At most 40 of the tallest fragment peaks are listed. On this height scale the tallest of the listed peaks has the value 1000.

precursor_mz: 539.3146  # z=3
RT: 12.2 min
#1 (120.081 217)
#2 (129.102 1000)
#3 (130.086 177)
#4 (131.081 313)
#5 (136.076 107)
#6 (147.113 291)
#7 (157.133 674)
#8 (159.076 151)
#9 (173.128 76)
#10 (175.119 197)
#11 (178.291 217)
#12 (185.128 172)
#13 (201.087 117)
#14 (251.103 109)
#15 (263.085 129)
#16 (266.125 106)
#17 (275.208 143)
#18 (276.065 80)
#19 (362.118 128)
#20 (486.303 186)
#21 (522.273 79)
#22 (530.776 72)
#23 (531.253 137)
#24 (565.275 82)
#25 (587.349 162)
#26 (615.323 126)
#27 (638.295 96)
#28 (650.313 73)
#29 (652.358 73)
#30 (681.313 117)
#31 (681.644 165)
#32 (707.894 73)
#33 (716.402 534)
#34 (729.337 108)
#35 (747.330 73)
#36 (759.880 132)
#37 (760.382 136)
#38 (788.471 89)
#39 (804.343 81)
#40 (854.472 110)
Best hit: AIAGHQHLTLDALKK
Probability correct: 0.60
Not ruled out: none
Precursor neutral mass: 1614.922 Da
Marked peaks: y1 147.113, y2 275.208, y13^2+ 716.402, b2 185.128, y1-H2O 129.102, y1-NH3 130.086, y13-NH3^2+ 707.894, a2 157.133, int. AGH 266.125

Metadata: Source species: Mus musculus. Conditions of this sample: material: chromatoid body from testis; genotype: control (Smg6 floxed, Ngn3-Cre negative); extract: DDX4 immunoprecipitation (chromatoid body isolation). Peptides were generated by digestion with trypsin. Fragmentation: HCD; instrument: LTQ Orbitrap Elite.